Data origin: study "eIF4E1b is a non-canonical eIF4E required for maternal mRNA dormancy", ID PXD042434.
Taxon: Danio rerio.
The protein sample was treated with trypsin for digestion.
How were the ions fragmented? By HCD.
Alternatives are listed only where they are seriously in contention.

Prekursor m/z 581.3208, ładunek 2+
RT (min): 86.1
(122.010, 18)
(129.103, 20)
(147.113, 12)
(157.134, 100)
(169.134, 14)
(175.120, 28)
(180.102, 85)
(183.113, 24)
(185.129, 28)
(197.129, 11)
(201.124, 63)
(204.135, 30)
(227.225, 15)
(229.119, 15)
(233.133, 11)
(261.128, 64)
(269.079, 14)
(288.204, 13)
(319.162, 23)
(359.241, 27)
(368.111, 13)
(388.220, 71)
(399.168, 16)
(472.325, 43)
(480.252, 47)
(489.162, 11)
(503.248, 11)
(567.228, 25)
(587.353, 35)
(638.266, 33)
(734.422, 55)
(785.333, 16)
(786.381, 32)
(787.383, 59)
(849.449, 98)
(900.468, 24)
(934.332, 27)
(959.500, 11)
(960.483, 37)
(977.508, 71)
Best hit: ALQDFDLALR
Assignment confidence: 99%
Elemental formula: C52H84N14O16 | Precursor mass error: +6.9 ppm | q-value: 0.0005 | Order not fixed by the main ion series: A1-L2
Interpreted peaks: 175.120: y1; 288.204: y2; 359.241: y3; 472.325: y4; 587.353: y5; 734.422: y6; 849.449: y7; 977.508: y8; 185.129: b2; 959.500: y8-H2O; 960.483: y8-NH3; 480.252: y8-H2O++; 157.134: a2; 201.124: internal-DL-CO; 229.119: internal-DL